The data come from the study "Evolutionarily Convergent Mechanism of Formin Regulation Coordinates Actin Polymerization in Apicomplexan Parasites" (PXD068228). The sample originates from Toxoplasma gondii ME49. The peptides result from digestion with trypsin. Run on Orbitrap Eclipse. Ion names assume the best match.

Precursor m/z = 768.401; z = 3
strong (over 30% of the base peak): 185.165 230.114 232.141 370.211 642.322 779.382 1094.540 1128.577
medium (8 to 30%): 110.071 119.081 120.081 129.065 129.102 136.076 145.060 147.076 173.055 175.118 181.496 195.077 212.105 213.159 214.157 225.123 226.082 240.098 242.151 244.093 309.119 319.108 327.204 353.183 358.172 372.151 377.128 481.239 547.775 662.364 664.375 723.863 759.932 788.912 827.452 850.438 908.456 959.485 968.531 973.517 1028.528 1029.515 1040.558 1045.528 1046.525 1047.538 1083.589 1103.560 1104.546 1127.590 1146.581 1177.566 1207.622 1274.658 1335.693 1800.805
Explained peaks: 175.118 y1 +R, 232.141 y2 +G, 642.322 y6, 779.382 y7 +H, 1094.540 y10 +PFA, 547.775 y10²⁺, 1207.622 y11 +L, 1335.693 y12 +Q, 788.912 y14²⁺ +LQ, 973.517 y17²⁺ +LQQ, 230.114 b2 +TQ, 358.172 b3 +Q, 723.863 y13-NH3²⁺, 908.456 y16-NH3²⁺, 212.105 b2-H2O, 145.060 internal DG-CO, 173.055 internal DG, 214.157 internal QL-CO, 242.151 internal QL, 370.211 internal QQL, 110.071 H immonium, 120.081 F immonium
Possible sequences:
1. TQQLQQLQQLPFAHPTPDGR: almost certain
Chemical formula: C101H159N31O31
Calculated mass: 2302.1818 Da
Explained intensity: 44%
Backbone bonds with an ion: 10 of 19
From protein: AP2 domain transcription factor AP2XI-3 (AP2XI3, S8ERW4)
Residues: 1124-1143
Residues whose order the peaks leave open: T1-Q2, L4-Q6, L7-Q8, P11-A13, P15-D18